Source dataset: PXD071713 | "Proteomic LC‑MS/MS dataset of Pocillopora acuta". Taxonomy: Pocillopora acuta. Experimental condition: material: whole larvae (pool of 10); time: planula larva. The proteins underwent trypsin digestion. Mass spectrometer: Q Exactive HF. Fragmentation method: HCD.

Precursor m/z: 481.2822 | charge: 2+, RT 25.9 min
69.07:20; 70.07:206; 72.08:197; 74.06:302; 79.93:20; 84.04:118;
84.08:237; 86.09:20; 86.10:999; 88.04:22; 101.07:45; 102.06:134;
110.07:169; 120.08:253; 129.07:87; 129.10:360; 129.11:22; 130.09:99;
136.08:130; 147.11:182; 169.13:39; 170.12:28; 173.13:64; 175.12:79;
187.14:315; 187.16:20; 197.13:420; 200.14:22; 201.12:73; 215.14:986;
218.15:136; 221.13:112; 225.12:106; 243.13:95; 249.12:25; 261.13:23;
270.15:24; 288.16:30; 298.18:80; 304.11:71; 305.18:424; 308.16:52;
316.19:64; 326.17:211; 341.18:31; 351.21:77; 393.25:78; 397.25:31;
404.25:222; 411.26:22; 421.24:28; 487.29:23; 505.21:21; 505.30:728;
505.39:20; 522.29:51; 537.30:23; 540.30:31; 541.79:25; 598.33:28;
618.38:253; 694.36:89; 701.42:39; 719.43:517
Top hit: EITLTVSAK
Chance of being right: 0.99
PTMs: none | Chemical formula: C42H76N10O15 | Calculated mass: 960.5492 Da | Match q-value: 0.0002 | Precursor neutral mass: 960.550 Da | Order taken from the database: E1-I2
Peak labels: 86.10 immonium L/I; 215.14 a2; 505.30 y5; 719.43 y7; 305.18 y3; 129.10 y1-H2O; 74.06 immonium T; 618.38 y6; 84.08 immonium K-NH3; 404.25 y4; 326.17 b3-H2O; 72.08 immonium V; 147.11 y1; 218.15 y2; 102.06 a1; 84.04 immonium E-H2O; 225.12 b2-H2O; 130.09 y1-NH3; 243.13 b2; 351.21 y7-H2O++; 201.12 y2-NH3; 316.19 a3; 701.42 y7-H2O; 540.30 b5-H2O; 288.16 y3-NH3; 487.29 y5-H2O; 200.14 y2-H2O